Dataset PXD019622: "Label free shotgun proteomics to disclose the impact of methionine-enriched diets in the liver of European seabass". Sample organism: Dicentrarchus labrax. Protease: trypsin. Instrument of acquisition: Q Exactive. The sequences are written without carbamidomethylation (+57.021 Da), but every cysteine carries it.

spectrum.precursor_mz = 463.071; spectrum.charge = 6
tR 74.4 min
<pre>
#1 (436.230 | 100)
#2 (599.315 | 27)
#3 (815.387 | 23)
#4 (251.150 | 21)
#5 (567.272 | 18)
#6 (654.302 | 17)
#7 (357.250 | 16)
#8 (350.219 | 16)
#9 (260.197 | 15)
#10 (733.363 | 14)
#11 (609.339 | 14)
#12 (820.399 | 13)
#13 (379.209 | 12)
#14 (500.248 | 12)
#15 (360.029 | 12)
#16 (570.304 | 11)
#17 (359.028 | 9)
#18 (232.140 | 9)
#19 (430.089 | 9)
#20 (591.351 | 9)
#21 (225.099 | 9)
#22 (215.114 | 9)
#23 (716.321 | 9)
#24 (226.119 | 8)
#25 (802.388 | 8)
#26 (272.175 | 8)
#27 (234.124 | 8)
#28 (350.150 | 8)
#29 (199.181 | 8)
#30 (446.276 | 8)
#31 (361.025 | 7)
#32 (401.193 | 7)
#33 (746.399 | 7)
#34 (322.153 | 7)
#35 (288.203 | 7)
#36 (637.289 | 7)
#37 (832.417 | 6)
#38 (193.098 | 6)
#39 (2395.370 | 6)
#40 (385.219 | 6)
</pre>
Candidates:
- IVDRIDTDKDGYVSHAELHYWIK [60%]
- another sequence or form [40%]
Observed mass: 2772.382 Da
Labelled peaks: 260.197 y2 | 446.276 y3 | 609.339 y4 | 746.399 y5